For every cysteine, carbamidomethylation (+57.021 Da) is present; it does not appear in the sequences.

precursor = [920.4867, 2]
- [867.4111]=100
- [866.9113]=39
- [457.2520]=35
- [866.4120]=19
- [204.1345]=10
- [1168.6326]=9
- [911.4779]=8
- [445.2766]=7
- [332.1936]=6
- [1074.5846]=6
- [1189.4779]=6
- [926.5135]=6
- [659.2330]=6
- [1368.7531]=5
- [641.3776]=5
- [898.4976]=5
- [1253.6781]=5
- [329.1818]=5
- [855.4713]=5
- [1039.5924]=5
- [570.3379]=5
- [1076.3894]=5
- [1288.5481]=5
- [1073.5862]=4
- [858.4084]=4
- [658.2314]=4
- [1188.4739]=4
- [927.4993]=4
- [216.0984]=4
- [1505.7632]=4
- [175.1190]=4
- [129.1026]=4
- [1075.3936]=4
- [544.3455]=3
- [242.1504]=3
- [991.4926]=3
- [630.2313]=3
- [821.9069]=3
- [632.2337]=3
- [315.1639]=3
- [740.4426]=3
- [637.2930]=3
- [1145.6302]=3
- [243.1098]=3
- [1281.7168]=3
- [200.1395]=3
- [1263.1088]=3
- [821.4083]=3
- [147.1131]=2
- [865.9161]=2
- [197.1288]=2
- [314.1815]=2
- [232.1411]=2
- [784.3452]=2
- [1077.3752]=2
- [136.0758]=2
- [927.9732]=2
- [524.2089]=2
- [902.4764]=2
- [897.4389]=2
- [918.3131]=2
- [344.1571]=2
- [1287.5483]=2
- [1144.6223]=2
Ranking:
1. QNTQSIELADVAIPQGR: 0.99
PTMs: none | Molecular formula: C77H130N24O28 | Monoisotopic mass: 1838.9486 Da | Precursor mass error: +5.5 ppm | Intensity explained: 25% | Cleavages seen: 14 of 16 | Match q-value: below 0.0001 | Observed mass: 1838.959 Da | Residues the ladder does not order: Q1-N2, P14-Q15
Peaks accounted for: 175.1190 y1 | 232.1411 y2 | 457.2520 y4 | 570.3379 y5 | 641.3776 y6 | 740.4426 y7 | 855.4713 y8 | 926.5135 y9 | 1039.5924 y10 | 1168.6326 y11 | 1281.7168 y12 | 1368.7531 y13 | 243.1098 b2 | 344.1571 b3 | 784.3452 b7-NH3 | 897.4389 b8-NH3 | 911.4779 parent-H2O^2+ | 329.1818 internal-QSI

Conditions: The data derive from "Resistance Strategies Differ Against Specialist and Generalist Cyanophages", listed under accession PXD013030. Sample details: organism: Synechococcus; treatment: cyanophage infection. Enzyme used for proteolysis: trypsin. Run on Q Exactive, fragmented with HCD.